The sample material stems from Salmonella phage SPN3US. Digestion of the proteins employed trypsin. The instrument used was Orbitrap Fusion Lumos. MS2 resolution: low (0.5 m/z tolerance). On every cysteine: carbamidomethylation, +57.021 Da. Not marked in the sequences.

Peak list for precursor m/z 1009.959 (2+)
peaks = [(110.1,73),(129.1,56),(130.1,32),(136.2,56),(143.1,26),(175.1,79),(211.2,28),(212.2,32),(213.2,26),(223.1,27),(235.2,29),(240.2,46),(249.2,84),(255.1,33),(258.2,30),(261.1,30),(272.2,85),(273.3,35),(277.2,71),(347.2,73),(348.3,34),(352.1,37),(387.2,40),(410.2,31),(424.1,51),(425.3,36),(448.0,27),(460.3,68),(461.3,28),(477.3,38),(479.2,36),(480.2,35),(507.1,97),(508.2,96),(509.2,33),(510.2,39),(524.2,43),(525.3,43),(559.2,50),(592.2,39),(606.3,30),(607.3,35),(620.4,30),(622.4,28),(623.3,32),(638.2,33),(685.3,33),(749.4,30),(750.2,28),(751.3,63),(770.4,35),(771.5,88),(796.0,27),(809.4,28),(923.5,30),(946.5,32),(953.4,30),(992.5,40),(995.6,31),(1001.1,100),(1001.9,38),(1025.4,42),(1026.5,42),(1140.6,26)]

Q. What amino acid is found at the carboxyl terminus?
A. It is arginine (R).

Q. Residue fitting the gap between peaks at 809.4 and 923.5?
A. The gap is 114.1, which matches asparagine (N), residue mass 114.0.

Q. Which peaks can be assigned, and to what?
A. 175.1 -> y(1), 249.2 -> a(2), 277.2 -> b(2), 347.2 -> y(3), 460.3 -> y(4), 461.3 -> y(4) iso1, 477.3 -> b(4), 809.4 -> y(7), 923.5 -> y(8), 1001.1 -> precursor-H2O^2, 1025.4 -> b(9)

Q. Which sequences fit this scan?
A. YLAEQAM(ox)DSANSYVIGDR (very strong)